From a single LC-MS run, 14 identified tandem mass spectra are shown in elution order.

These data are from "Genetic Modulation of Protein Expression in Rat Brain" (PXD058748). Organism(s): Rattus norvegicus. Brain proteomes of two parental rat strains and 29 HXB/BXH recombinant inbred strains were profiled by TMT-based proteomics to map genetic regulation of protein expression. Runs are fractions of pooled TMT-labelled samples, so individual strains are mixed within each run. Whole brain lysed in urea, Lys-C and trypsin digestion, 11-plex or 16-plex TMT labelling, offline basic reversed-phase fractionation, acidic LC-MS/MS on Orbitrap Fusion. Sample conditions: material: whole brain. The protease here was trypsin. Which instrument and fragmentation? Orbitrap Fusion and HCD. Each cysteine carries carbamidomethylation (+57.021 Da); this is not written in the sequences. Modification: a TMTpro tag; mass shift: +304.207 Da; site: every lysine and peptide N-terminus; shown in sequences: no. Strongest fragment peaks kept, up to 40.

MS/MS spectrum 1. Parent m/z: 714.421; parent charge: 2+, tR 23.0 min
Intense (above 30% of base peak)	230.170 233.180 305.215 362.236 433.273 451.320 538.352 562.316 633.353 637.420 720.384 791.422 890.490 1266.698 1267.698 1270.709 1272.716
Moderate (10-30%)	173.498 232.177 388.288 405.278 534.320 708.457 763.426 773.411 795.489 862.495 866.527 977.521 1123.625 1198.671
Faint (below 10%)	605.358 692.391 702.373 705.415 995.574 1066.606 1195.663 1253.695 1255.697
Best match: GAEASAVSK
Chance of being right: 99%
Peak labels: y1 at 451.320, y2 at 538.352, y3 at 637.420, y4 at 708.457, y5 at 795.489, y6 at 866.527, y7 at 995.574, y8 at 1066.606, b1 at 362.236, b2 at 433.273, b3 at 562.316, b4 at 633.353, b5 at 720.384, b6 at 791.422, b7 at 890.490, b8 at 977.521, b5-H2O at 702.373, b6-H2O at 773.411, a2 at 405.278, a3 at 534.320, a4 at 605.358, a5 at 692.391, a6 at 763.426, a7 at 862.495, precursor-H2O²⁺ at 705.415, intact tag at 305.215

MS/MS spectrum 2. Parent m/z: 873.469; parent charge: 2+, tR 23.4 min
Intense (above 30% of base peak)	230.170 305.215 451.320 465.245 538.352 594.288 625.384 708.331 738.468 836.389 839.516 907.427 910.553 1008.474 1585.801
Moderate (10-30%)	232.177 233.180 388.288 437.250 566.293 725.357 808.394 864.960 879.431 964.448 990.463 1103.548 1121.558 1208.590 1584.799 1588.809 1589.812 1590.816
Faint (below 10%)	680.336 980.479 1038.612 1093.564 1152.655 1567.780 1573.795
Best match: CENQATISSK
Chance of being right: 99%
Peak labels: y1 at 451.320, y2 at 538.352, y3 at 625.384, y4 at 738.468, y5 at 839.516, y6 at 910.553, y7 at 1038.612, y8 at 1152.655, b1 at 465.245, b2 at 594.288, b3 at 708.331, b4 at 836.389, b5 at 907.427, b6 at 1008.474, b7 at 1121.558, b8 at 1208.590, b6-H2O at 990.463, b7-H2O at 1103.548, a1 at 437.250, a2 at 566.293, a3 at 680.336, a4 at 808.394, a5 at 879.431, a6 at 980.479, a7 at 1093.564, precursor-NH3²⁺ at 864.960, intact tag at 305.215

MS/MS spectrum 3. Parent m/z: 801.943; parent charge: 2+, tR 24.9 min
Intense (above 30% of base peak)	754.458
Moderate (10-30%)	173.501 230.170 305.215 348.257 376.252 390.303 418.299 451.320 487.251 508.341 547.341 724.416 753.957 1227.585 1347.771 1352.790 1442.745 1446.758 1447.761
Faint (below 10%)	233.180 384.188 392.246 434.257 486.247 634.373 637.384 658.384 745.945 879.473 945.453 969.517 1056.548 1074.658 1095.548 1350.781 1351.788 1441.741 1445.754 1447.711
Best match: LESSSASEGK
Chance of being right: 99%
Peak labels: y1 at 451.320, y2 at 508.341, y3 at 637.384, y4 at 724.416, y7 at 969.517, y8 at 1056.548, b1 at 418.299, b2 at 547.341, b3 at 634.373, b6 at 879.473, b8 at 1095.548, a1 at 390.303, intact tag at 305.215

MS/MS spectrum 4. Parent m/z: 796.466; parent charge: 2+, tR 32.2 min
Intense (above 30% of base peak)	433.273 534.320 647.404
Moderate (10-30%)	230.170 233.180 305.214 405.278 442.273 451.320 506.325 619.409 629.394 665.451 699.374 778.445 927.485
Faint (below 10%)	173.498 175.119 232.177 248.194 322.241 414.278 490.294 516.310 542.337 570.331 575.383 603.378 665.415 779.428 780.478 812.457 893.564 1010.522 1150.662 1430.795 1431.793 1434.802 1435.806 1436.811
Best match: HQELDTLK
Chance of being right: 99%
Peak labels: y1 at 451.320, y3 at 665.451, y4 at 780.478, y5 at 893.564, y7 at 1150.662, b1 at 442.273, b2 at 570.331, b3 at 699.374, b4 at 812.457, b5 at 927.485, b6-H2O at 1010.522, a1 at 414.278, a2 at 542.337, intact tag at 305.214

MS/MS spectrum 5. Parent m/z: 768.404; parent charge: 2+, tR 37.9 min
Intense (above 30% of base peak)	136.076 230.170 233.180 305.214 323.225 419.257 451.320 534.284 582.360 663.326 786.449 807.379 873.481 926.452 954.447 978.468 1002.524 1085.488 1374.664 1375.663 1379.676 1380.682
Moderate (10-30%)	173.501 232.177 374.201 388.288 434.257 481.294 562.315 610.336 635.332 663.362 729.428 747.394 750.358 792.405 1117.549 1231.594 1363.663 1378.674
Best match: NDESGFMK
Chance of being right: 99%
Peak labels: y1 at 451.320, y2 at 582.360, y3 at 729.428, y4 at 786.449, y5 at 873.481, y6 at 1002.524, y7 at 1117.549, b1 at 419.257, b2 at 534.284, b3 at 663.326, b4 at 750.358, b5 at 807.379, b6 at 954.447, b7 at 1085.488, a3 at 635.332, a6 at 926.452, intact tag at 305.214

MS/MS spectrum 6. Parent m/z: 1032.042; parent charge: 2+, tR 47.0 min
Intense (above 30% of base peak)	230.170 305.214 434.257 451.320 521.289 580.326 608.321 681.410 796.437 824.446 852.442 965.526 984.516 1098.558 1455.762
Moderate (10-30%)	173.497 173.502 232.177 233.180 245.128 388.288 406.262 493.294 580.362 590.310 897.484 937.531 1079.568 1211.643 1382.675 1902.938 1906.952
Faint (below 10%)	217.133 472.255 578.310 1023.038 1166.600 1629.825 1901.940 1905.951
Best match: ESSPFINSTDTEK
Chance of being right: 99%
Peak labels: y1 at 451.320, y2 at 580.362, y3 at 681.410, y4 at 796.437, y5 at 897.484, y6 at 984.516, y7 at 1098.558, y8 at 1211.643, y10 at 1455.762, y12 at 1629.825, b1 at 434.257, b2 at 521.289, b3 at 608.321, b5 at 852.442, b6 at 965.526, b7 at 1079.568, b8 at 1166.600, b10 at 1382.675, b3-H2O at 590.310, a1 at 406.262, a2 at 493.294, a3 at 580.326, a5 at 824.446, a6 at 937.531, precursor-H2O²⁺ at 1023.038, internal PF-CO at 217.133, internal PF at 245.128, internal PFIN at 472.255, intact tag at 305.214

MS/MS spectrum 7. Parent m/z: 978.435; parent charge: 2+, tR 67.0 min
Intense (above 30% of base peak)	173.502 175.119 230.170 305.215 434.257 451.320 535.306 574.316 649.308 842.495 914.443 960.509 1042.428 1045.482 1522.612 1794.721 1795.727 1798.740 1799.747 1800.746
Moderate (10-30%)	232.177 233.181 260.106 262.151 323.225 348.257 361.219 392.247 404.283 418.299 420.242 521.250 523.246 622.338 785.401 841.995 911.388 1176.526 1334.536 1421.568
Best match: ETSYEMMMQCVSR
Chance of being right: 99%
Peak labels: y1 at 175.119, y2 at 262.151, y3 at 361.219, y4 at 521.250, y5 at 649.308, y7 at 911.388, y8 at 1042.428, y10 at 1334.536, y11 at 1421.568, y12 at 1522.612, b1 at 434.257, b2 at 535.306, b3 at 622.338, b4 at 785.401, b5 at 914.443, b6 at 1045.482, b7 at 1176.526, intact tag at 305.215

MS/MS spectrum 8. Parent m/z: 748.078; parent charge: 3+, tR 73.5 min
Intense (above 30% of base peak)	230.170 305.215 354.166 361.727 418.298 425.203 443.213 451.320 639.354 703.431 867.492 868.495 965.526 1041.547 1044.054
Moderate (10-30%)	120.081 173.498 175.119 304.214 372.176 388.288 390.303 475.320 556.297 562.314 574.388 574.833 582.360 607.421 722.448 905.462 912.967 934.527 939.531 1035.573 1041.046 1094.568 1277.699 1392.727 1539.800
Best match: LGVEFDEITPDDRK
Chance of being right: 99%
Peak labels: y1 at 451.320, y2 at 607.421, y2²⁺ at 304.214, y3 at 722.448, y3²⁺ at 361.727, y5 at 934.527, y6 at 1035.573, y7²⁺ at 574.833, y8 at 1277.699, y8²⁺ at 639.354, y9 at 1392.727, y10 at 1539.800, y13²⁺ at 912.967, b1 at 418.298, b2 at 475.320, b3 at 574.388, b4 at 703.431, b6 at 965.526, b7 at 1094.568, a1 at 390.303, imm F at 120.081, intact tag at 305.215

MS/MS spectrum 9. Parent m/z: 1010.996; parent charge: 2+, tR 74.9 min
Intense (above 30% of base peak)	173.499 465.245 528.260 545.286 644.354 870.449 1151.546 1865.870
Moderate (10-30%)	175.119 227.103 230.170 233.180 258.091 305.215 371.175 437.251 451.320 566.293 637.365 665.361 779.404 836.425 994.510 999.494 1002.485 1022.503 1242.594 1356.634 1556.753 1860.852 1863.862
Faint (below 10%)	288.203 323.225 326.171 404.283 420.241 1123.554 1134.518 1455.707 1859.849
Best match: CTVNGWEPEVPCLR
Chance of being right: 99%
Peak labels: y1 at 175.119, y2 at 288.203, y4 at 545.286, y5 at 644.354, y7 at 870.449, y8 at 999.494, y10 at 1242.594, y11 at 1356.634, y12 at 1455.707, y13 at 1556.753, b1 at 465.245, b2 at 566.293, b3 at 665.361, b4 at 779.404, b5 at 836.425, b6 at 1022.503, b7 at 1151.546, y4-NH3 at 528.260, b7-NH3 at 1134.518, a1 at 437.251, a3 at 637.365, a6 at 994.510, a7 at 1123.554, precursor-NH3²⁺ at 1002.485, internal EP at 227.103, internal PC at 258.091, internal PEV at 326.171, internal PCL at 371.175, intact tag at 305.215

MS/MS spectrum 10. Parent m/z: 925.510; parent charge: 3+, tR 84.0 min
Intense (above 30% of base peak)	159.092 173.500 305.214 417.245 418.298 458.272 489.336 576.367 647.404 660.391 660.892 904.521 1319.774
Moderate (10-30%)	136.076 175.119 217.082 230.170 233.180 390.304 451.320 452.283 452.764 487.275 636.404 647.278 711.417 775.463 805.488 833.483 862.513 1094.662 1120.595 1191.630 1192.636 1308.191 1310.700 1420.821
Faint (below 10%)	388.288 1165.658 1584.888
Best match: LASAWASEAYTPQGFKPVSR
Chance of being right: 99%
Peak labels: y1 at 175.119, y4 at 458.272, y7 at 1094.662, y9 at 1319.774, y9²⁺ at 660.391, y10 at 1420.821, b1 at 418.298, b2 at 489.336, b3 at 576.367, b4 at 647.404, b5 at 833.483, b6 at 904.521, b8 at 1120.595, b9 at 1191.630, a1 at 390.304, a5 at 805.488, internal SE at 217.082, internal PQGFK at 862.513, imm Y at 136.076, imm W at 159.092, intact tag at 305.214, y9²⁺ iso1 at 660.892, b9 iso1 at 1192.636

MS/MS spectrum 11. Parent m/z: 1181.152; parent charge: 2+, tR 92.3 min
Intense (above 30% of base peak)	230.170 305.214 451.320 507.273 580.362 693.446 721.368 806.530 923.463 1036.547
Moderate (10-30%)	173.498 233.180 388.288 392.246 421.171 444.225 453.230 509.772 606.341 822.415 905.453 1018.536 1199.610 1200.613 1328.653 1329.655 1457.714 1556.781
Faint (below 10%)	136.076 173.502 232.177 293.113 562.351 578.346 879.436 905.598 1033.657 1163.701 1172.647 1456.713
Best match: SDVDTTLYEQVLLEK
Chance of being right: 99%
Peak labels: y1 at 451.320, y2 at 580.362, y3 at 693.446, y4 at 806.530, y5 at 905.598, y6 at 1033.657, b1 at 392.246, b2 at 507.273, b3 at 606.341, b4 at 721.368, b5 at 822.415, b6 at 923.463, b7 at 1036.547, b8 at 1199.610, b9 at 1328.653, b10 at 1456.713, y2-H2O at 562.351, b6-H2O at 905.453, b7-H2O at 1018.536, a3 at 578.346, precursor-NH3²⁺ at 1172.647, internal YE at 293.113, internal YEQ at 421.171, imm Y at 136.076, intact tag at 305.214, b8 iso1 at 1200.613, b9 iso1 at 1329.655

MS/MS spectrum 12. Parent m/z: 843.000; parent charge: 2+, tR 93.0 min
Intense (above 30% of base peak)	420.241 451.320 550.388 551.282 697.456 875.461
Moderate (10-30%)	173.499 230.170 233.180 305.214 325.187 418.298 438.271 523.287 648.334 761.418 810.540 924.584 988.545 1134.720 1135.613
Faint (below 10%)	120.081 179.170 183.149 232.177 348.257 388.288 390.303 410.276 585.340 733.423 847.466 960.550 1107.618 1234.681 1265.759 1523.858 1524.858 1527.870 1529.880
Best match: DMPLNIFVK
Chance of being right: 99%
Peak labels: y1 at 451.320, y2 at 550.388, y3 at 697.456, y4 at 810.540, y5 at 924.584, y7 at 1134.720, y8 at 1265.759, b1 at 420.241, b2 at 551.282, b3 at 648.334, b4 at 761.418, b5 at 875.461, b6 at 988.545, b7 at 1135.613, b8 at 1234.681, a2 at 523.287, a4 at 733.423, a5 at 847.466, a6 at 960.550, a7 at 1107.618, internal PLN at 325.187, internal PLNI at 438.271, internal PLNIF at 585.340, imm F at 120.081, intact tag at 305.214

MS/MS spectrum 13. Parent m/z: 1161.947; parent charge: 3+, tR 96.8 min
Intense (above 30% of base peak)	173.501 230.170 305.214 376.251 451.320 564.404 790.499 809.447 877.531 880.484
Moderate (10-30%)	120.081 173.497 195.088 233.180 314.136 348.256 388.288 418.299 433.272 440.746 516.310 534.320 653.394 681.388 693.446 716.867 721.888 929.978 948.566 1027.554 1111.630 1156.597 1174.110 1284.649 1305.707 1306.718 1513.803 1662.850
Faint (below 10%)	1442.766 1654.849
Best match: AGTFQAFEQFGQQLLAHGHYASPEIK
Chance of being right: 99%
Peak labels: y1 at 451.320, y2 at 564.404, y3 at 693.446, y4 at 790.499, y5 at 877.531, y6 at 948.566, y7 at 1111.630, y9 at 1305.707, y10 at 1442.766, y10²⁺ at 721.888, y11 at 1513.803, b1 at 376.251, b2 at 433.272, b3 at 534.320, b4 at 681.388, b5 at 809.447, b6 at 880.484, b7 at 1027.554, b8 at 1156.597, b9 at 1284.649, b3-H2O at 516.310, a1 at 348.256, a4 at 653.394, internal HG at 195.088, internal SPE at 314.136, imm F at 120.081, intact tag at 305.214, y9 iso1 at 1306.718

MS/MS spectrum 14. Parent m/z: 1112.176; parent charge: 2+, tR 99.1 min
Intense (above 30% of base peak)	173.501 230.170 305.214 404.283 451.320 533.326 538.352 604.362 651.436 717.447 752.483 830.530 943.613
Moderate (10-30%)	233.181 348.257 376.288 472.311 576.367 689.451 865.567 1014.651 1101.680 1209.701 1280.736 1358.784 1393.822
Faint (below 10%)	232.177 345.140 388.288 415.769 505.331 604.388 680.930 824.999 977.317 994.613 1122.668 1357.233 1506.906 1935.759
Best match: VEAILLASQELTLSK
Chance of being right: 99%
Peak labels: y1 at 451.320, y2 at 538.352, y3 at 651.436, y4 at 752.483, y5 at 865.567, y6 at 994.613, y7 at 1122.668, y8 at 1209.701, y9 at 1280.736, y10 at 1393.822, y11 at 1506.906, b1 at 404.283, b2 at 533.326, b3 at 604.362, b4 at 717.447, b5 at 830.530, b6 at 943.613, b7 at 1014.651, b8 at 1101.680, b10 at 1358.784, a1 at 376.288, a2 at 505.331, a3 at 576.367, a4 at 689.451, internal SQE at 345.140, intact tag at 305.214